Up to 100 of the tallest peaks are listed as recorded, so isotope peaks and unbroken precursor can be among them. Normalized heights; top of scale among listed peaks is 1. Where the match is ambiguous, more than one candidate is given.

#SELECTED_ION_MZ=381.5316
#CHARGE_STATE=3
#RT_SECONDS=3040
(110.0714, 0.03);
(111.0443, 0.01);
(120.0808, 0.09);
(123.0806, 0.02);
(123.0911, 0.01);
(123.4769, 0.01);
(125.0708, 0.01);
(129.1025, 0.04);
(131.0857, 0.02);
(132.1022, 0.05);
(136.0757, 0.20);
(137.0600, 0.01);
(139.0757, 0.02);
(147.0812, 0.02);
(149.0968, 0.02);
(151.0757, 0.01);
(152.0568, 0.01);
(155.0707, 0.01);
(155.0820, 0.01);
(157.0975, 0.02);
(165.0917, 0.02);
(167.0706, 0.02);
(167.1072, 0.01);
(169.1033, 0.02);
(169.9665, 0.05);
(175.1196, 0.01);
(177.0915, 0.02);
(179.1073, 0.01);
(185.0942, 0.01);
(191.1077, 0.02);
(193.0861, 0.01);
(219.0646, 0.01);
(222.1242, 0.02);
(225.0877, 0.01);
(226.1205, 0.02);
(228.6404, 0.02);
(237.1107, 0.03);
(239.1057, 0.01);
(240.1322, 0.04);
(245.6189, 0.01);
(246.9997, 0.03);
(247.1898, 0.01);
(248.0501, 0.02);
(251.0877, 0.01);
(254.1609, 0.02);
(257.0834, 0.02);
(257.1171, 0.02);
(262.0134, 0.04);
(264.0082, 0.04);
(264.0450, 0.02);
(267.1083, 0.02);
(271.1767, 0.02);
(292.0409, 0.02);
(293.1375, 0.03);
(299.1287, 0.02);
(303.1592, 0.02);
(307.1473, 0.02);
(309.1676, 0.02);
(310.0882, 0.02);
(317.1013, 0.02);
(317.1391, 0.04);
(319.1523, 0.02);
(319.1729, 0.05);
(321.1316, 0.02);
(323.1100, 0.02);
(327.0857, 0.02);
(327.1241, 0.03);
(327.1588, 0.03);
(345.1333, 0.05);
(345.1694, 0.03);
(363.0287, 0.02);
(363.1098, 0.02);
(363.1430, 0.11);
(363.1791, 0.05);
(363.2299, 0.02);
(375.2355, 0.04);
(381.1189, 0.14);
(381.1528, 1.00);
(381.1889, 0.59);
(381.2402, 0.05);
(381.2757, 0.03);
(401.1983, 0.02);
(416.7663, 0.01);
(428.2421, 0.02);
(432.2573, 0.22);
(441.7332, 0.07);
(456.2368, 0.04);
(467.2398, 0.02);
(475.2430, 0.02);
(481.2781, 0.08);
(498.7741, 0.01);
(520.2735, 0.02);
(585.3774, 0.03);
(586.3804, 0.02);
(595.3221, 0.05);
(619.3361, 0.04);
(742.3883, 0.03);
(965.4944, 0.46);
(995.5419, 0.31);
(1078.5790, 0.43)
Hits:
1) M[Oxidation]PRFYGSRL (confidence 99%)
Mods: oxidation on M1; Molecular formula: C51H79N15O13S; Monoisotopic mass: 1141.5702 Da; Organism: Homo sapiens; Measured neutral mass: 1141.573 Da; Residues the ladder does not order: P2-R3, S7-R8
Peaks accounted for: 132.1022 y1; 375.2355 y3; 432.2573 y4; 595.3221 y5; 742.3883 y6; 995.5419 y8; 401.1983 b3; 271.1767 y2-NH3; 467.2398 int(RFY); 120.0808 imm F; 136.0757 imm Y

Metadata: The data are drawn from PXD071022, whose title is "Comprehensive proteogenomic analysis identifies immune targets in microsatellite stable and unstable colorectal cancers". Derived from Homo sapiens. The analysis was done without digesting the sample with a protease. The experiment used Orbitrap Ascend as its mass spectrometer.